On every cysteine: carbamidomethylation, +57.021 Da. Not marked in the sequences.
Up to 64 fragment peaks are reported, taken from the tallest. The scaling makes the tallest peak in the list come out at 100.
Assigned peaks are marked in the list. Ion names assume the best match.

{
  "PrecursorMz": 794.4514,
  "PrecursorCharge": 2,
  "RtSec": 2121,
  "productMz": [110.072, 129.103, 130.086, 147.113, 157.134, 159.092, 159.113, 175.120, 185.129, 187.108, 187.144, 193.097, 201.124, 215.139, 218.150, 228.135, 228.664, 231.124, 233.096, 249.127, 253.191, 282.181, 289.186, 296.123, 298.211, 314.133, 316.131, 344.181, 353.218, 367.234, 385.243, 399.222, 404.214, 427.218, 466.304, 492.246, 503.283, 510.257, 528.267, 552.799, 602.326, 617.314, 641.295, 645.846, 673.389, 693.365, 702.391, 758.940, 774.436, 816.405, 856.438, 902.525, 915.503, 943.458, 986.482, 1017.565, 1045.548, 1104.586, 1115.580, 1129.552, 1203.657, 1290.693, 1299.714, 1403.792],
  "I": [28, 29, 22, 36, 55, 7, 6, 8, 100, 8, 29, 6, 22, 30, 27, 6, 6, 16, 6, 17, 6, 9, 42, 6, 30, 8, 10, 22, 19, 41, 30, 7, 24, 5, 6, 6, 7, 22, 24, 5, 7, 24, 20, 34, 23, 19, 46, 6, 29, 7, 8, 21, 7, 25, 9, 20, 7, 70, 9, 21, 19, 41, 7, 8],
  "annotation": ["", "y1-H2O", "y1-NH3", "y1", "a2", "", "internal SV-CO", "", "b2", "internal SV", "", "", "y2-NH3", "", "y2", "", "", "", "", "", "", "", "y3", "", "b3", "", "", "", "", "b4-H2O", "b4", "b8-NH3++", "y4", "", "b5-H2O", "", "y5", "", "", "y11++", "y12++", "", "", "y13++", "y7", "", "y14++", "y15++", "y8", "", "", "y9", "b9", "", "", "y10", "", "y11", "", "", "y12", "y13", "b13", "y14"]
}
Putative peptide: ALLSVSDKTGLVDAAK (high, 99%)
Calculated monoisotopic mass: 1586.8879 Da | Precursor mass error: +0.2 ppm | Bonds covered: 14 of 15 | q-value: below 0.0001 | From protein: Bifunctional purine biosynthesis protein PurH (purH, Q9ABY4) | Location: 19-34 | Organism: Caulobacter vibrioides

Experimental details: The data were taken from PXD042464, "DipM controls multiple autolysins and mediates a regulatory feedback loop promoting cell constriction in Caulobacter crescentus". organism=Caulobacter vibrioides. Experimental condition: strain: NA1000 derivative; material: cells; extract: anti-FLAG co-immunoprecipitation after formaldehyde crosslinking. The enzyme used for digestion was trypsin. The measurements used Q Exactive Plus as the mass spectrometer and HCD for fragmentation.